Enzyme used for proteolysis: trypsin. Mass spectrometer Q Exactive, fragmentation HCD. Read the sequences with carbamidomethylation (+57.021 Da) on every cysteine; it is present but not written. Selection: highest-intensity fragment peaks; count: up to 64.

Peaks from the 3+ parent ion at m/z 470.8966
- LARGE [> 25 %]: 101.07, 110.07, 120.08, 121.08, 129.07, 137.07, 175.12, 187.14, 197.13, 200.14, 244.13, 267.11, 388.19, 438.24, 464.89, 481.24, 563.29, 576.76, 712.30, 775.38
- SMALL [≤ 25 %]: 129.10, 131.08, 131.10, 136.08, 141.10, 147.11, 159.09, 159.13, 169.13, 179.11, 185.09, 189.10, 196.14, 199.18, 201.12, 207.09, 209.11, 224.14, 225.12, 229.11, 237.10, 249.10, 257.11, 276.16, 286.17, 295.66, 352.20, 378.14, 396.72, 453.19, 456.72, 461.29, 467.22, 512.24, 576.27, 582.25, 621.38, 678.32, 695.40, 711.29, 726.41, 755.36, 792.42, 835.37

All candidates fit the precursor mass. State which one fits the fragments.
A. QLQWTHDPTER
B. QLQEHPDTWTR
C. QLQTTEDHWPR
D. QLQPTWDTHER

Option B.

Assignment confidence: confident, 99%
Fragment annotation:
101.07 → a1
110.07 → immonium H
159.09 → immonium W
175.12 → y1
224.14 → b2-H2O
225.12 → b2-NH3
276.16 → y2
352.20 → b3-H2O
388.19 → y6²⁺
456.72 → y7²⁺
464.89 → p-H2O³⁺
481.24 → b4-H2O
512.24 → y8-H2O²⁺
563.29 → y4
576.27 → y9-H2O²⁺
576.76 → y9-NH3²⁺
678.32 → y5
775.38 → y6